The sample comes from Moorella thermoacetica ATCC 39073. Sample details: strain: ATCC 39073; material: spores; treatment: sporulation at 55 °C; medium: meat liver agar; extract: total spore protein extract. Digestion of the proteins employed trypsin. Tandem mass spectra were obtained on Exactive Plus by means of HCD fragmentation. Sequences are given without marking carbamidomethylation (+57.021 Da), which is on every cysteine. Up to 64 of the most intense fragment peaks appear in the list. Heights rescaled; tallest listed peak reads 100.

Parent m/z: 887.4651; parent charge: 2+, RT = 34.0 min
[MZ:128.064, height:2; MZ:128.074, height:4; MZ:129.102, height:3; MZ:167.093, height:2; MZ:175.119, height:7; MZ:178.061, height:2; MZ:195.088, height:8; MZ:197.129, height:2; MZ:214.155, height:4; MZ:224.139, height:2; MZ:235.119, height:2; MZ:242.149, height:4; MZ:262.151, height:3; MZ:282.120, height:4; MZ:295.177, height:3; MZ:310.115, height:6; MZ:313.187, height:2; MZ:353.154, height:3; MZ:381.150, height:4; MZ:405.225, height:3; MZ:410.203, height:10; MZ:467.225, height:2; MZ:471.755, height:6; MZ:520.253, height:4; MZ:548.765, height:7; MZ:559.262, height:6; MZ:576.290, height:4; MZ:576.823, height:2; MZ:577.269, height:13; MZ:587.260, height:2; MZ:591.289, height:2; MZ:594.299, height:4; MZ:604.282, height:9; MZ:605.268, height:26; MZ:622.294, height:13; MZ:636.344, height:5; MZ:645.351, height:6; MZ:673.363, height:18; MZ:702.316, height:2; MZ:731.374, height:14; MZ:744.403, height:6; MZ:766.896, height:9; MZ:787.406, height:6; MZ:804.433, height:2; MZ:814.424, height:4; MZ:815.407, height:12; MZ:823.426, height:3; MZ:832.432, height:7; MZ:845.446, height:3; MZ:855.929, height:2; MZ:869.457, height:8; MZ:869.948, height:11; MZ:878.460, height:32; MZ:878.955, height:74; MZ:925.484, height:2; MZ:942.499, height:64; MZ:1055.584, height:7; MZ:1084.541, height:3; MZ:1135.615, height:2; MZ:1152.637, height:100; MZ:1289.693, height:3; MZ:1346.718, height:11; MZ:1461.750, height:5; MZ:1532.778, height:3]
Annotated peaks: 175.119 y1, 262.151 y2, 673.363 y6, 744.403 y7, 845.446 y8, 942.499 y9, 471.755 y9^2+, 1055.584 y10, 1152.637 y11, 576.823 y11^2+, 1289.693 y12, 645.351 y12^2+, 1346.718 y13, 1461.750 y14, 731.374 y14^2+, 1532.778 y15, 766.896 y15^2+, 242.149 b2, 313.187 b3, 622.294 b6, 832.432 b8, 1135.615 y11-NH3, 636.344 y12-H2O^2+, 224.139 b2-H2O, 295.177 b3-H2O, 410.203 b4-H2O, 467.225 b5-H2O, 604.282 b6-H2O, 605.268 b6-NH3, 702.316 b7-NH3, 814.424 b8-H2O, 815.407 b8-NH3, 1084.541 b11-NH3, 214.155 a2, 594.299 a6, 804.433 a8, 878.460 precursor-H2O^2+, 878.955 precursor-NH3^2+, 167.093 int GH-CO, 195.088 int GH, 235.119 int HP, 310.115 int N(+0.98)GH, 381.150 int AN(+0.98)GH, 405.225 int GHPL
Suggested sequence: QLAN(+0.98)GHPLPTAPSQVSR
Confidence in the match: secure
Lower-ranked matches: nothing close
Elemental formula: C76H124N24O25; Calculated monoisotopic mass: 1772.9169 Da; Bond coverage: 12 of 16; From protein: Stage 0 sporulation protein A homolog (spo0A, P52941); Position in protein: 121-137; Organism: Moorella thermoacetica; Observed mass: 1772.916 Da; Order taken from the database: Q1-L2, P12-V15